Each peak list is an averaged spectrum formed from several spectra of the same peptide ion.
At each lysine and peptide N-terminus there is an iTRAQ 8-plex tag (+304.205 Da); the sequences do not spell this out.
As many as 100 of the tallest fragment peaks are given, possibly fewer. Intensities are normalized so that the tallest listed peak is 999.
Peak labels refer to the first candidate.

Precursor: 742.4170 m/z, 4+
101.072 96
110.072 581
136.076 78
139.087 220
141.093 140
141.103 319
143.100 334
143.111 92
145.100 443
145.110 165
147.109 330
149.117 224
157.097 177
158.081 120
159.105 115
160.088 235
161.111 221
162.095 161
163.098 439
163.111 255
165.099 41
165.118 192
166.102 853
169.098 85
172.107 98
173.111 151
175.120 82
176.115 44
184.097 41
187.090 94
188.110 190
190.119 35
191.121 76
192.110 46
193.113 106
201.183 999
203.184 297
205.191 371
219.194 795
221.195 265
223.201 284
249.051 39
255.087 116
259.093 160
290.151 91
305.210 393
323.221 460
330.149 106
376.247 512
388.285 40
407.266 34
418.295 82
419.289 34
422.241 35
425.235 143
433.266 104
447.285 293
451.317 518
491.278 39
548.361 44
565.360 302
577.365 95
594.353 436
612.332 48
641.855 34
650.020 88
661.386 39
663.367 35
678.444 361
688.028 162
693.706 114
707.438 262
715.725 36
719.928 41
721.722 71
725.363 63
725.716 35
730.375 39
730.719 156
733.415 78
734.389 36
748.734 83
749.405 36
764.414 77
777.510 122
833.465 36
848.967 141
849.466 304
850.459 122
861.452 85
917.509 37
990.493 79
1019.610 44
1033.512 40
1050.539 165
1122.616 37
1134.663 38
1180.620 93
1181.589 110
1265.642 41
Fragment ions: y(1) +K (451.32); y(2) +N (565.36); y(3) +L (678.44); y(4) +V (777.51); y(6) +NQ (1019.61); y(13)+++ (721.72); b(1) +A (376.25); b(2) +A (447.29); b(3) +F (594.35); b(4) +I (707.44); b(8)++ (719.93); b(10)++ +EE (848.97); b(11)++ +H (917.51); b(12)+++ +N (650.02); b(13)+++ +N (688.03); b(14)+++ +Q (730.72); a(2) (419.29); SKDE internal (764.41); PSKDE internal (861.45); PSKDEE internal (990.49); immonium Q (101.07); immonium H (110.07); tag ion (305.21)
ID: AAFIPSKDEEHNNQVLNK
ID confidence: near certain
Explained intensity: 28%
Backbone bonds with an ion: 14 of 17
Protein: Malate synthase A (aceB, P08997)
Position in protein: 331-348
Organism: Escherichia coli

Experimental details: The sample was obtained from Escherichia coli. Precursors were fragmented using HCD.